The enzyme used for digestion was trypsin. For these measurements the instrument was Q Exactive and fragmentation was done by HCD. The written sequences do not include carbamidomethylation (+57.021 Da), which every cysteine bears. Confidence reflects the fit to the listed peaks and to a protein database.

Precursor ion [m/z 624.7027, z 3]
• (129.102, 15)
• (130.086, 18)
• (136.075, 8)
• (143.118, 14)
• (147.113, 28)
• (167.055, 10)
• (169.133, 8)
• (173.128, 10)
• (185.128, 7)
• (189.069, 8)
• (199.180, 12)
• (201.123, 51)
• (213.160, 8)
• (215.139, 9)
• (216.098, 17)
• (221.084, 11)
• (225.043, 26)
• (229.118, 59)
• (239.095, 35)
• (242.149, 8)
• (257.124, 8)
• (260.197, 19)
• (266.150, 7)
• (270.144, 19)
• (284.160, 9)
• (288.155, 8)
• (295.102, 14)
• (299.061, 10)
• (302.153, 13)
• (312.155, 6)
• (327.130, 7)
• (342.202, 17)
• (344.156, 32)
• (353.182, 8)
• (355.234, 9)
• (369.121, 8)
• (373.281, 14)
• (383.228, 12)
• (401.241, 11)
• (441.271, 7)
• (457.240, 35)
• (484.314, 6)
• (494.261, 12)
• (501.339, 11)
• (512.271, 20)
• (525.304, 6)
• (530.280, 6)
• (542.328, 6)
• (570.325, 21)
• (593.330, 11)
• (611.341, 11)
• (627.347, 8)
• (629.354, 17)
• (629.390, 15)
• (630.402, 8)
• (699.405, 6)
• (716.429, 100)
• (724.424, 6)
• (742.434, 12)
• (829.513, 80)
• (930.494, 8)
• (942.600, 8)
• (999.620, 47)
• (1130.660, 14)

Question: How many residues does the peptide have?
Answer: 17 amino acid residues.

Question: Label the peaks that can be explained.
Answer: 147.113 (y1 +K) | 260.197 (y2 +I) | 373.281 (y3 +L) | 501.339 (y4 +Q) | 716.429 (y6 +SQ) | 829.513 (y7 +I) | 942.600 (y8 +I) | 999.620 (y9 +G) | 1130.660 (y10 +M) | 229.118 (b2 +VQ[+0.9840]) | 342.202 (b3 +L) | 530.280 (b5 +ST) | 629.354 (b6 +V) | 742.434 (b7 +L) | 930.494 (b9 +MG) | 129.102 (y1-H2O) | 130.086 (y1-NH3) | 484.314 (y4-NH3) | 699.405 (y6-NH3) | 512.271 (b5-H2O) | 611.341 (b6-H2O) | 724.424 (b7-H2O) | 201.123 (a2) | 189.069 (int. MG) | 213.160 (int. VL) | 216.098 (int. SQ) | 242.149 (int. QL) | 257.124 (int. QQ) | 270.144 (int. STV-H2O) | 288.155 (int. STV) | 302.153 (int. LMG) | 344.156 (int. SQQ) | 355.234 (int. QLI) | 401.241 (int. LSTV) | 457.240 (int. ISQQ)

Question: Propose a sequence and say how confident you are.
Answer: VQ[+0.9840]LSTVLMGIISQQLIK - 0.98

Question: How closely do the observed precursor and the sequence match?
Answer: The m/z calculates to 624.7007, so the error is +3.3 ppm.

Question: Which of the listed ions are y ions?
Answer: y1, y2, y3, y4, y6, y7, y8, y9 and y10.

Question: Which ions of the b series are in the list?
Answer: b2, b3, b5, b6, b7 and b9.